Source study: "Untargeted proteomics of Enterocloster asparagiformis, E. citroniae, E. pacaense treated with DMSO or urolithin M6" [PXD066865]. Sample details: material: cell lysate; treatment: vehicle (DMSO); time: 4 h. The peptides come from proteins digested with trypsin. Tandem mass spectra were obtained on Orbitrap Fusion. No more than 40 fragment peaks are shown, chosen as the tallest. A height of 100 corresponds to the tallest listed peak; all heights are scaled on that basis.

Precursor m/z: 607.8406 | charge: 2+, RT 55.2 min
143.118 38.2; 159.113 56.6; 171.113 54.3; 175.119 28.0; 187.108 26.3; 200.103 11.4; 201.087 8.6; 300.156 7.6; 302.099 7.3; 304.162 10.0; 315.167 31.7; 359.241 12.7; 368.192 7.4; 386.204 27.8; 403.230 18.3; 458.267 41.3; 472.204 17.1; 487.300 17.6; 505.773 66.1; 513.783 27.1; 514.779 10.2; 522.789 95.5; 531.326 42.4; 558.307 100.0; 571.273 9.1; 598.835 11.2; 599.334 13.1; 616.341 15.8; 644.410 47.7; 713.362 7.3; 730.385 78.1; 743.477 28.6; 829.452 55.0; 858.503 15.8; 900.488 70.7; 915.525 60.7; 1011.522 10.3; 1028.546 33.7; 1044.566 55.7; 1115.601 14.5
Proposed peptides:
  VAEGDVIKVER (prob. 99%)
Calculated mass: 1213.6667 Da
Precursor mass error: -0.0 ppm
Intensity explained: 60%
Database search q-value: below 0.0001
From protein: Large ribosomal subunit protein bL21 (rplU, A0A3E2VIY1)
Protein's organism: Enterocloster citroniae
Neutral mass: 1213.667 Da
Residues the ladder does not order: none
Peak identities:
143.12,a2
171.11,b2
175.12,y1
201.09,int(AE)
300.16,b3
302.10,int(EGD)
304.16,y2
386.20,y3-NH3
403.23,y3
458.27,y8++
472.20,b5
513.78,y9-H2O++
522.79,y9++
531.33,y4
558.31,y10++
571.27,b6
598.84,precursor-H2O++
599.33,precursor-NH3++
644.41,y5
743.48,y6
858.50,y7
915.53,y8
1044.57,y9
1115.60,y10
Further peaks fit a co-eluting peptide: SVQAVNEQALR (2+), giving b2 187.11, b3 315.17, y3 359.24, y4 487.30, y5 616.34, y6 730.39, y7 829.45, y8 900.49, y9 1028.55